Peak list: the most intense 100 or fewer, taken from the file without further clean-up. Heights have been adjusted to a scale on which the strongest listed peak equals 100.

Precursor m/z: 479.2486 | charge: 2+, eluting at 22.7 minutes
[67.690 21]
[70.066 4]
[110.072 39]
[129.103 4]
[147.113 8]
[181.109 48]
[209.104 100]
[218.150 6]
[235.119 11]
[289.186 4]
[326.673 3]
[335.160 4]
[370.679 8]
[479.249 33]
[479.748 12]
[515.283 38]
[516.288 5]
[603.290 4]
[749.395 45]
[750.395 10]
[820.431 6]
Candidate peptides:
  HAPHPEAAK 0.99
Mods: none
Chemical formula: C42H64N14O12
Precursor error: -0.2 ppm
Explained intensity: 95%
Protein: Iron(III) iron ABC transporter, periplasmic iron-binding protein (fbpA, Q88CI5)
Location: 258-266
Protein's organism: Pseudomonas putida
Precursor neutral mass: 956.483 Da
Order not fixed by the main ion series: P5-E6
Fragment annotation: 70.066 imm(P), 110.072 imm(H), 129.103 y1-H2O, 147.113 y1, 181.109 a2, 209.104 b2, 218.150 y2, 235.119 int. PH, 289.186 y3, 326.673 y6++, 335.160 b6++, 370.679 b7++, 479.249 prec++, 479.748 prec++ isotope, 515.283 y5, 516.288 y5 isotope, 603.290 int. PHPEAA, 749.395 y7, 750.395 y7 isotope, 820.431 y8

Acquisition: Sample species: Pseudomonas putida KT2440. Conditions of this sample: strain: PaW85 (KT2440 isogenic); material: whole cells; genotype: wild type; medium: M9 glucose + casamino acids; time: mid-log phase. Proteolytic enzyme: trypsin. Instrument for these spectra: LTQ Orbitrap XL.